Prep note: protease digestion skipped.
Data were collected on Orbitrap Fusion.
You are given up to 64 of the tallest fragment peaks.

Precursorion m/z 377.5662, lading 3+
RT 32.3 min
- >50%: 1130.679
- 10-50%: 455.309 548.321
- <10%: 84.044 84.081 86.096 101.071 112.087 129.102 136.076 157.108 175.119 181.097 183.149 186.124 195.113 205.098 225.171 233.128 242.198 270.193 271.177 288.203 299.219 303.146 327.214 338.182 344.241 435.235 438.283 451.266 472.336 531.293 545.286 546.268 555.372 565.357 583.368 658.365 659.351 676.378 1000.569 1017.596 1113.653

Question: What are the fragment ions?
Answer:
mz,ion
288.203,y2 +RL
451.266,y3 +Y
548.321,y4 +P
676.378,y5 +Q
270.193,b2 +RI
327.214,b3 +G
455.309,b4 +K
583.368,b5 +Q
271.177,y2-NH3
531.293,y4-NH3
659.351,y5-NH3
438.283,b4-NH3
565.357,b5-H2O
242.198,a2
299.219,a3
555.372,a5
1130.679,parent
545.286,int QPYR
84.044,Imm-Q-NH3
84.081,Imm-K-NH3
86.096,Imm-L/I
101.071,Imm-Q
112.087,Imm-R-NH3
136.076,Imm-Y

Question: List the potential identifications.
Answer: RIGKQPYRL, secure, 99%

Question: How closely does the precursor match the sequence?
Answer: The deviation from the calculated m/z of 377.5646 is +4.2 ppm.

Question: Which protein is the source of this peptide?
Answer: Protein LRATD2 (LRATD2, Q96KN1), residues 222 to 230.

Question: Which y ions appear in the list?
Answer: y2, y3, y4 and y5.